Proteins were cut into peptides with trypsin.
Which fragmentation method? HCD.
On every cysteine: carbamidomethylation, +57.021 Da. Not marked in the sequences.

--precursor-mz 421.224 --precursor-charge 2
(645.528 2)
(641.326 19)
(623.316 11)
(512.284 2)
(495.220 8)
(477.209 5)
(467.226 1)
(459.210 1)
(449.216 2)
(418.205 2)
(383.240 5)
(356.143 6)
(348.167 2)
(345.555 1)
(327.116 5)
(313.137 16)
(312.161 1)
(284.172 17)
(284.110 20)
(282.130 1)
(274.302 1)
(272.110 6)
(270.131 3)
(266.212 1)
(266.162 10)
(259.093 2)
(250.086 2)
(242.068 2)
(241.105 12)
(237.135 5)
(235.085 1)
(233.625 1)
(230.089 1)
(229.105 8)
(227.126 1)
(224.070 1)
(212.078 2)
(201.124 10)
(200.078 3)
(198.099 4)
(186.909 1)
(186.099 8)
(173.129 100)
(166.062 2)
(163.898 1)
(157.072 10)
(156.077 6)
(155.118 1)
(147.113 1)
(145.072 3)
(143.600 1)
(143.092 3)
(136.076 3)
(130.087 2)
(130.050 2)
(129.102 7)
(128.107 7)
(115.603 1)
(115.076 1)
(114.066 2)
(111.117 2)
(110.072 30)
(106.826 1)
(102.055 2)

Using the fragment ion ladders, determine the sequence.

The precursor sits at m/z 421.224 with charge 2+, so the neutral mass is 840.433 Da.

y series read C-terminus first; origin at water plus a proton (19.018):
y1 147.113: +128.095 = K
y2 284.172: +137.059 = H
y3 383.240: +99.068 = V
y4 512.284: +129.044 = E
y5 641.326: +129.042 = E
MH+ exceeds the last y ion by 200.11, corresponding to possibly L/I + S, or T + V (order not shown)

b ions in order from the N-terminus, measured from a proton (1.007):
b2 201.124: +200.117 = possibly L/I + S, or T + V (order not shown)
b4 459.210: +258.086 = a gap consistent with E + E
From the final b ion to the full peptide (MH+, water subtracted): 364.22 = a gap, left open

Reading, N- to C-terminus: [200.117 Da]EEVHK (unresolved stretches are given as masses).

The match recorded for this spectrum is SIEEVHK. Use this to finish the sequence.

200.117 Da is SI, whose residues add up to 200.116.
Calculated mass 840.434 Da; observed 840.433 Da.

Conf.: 0.99
What each peak is: y(1) (147.11); y(2) (284.17); y(3) (383.24); y(4) (512.28); y(5) (641.33); b(2) (201.12); b(4) (459.21); b(6)++ (348.17); y(1)-H2O (129.10); y(1)-NH3 (130.09); y(2)-H2O (266.16); y(5)-H2O (623.32); a(2) (173.13); VH internal (237.14); EE internal (259.09); EEVH internal (495.22); immonium E (102.06); immonium H (110.07)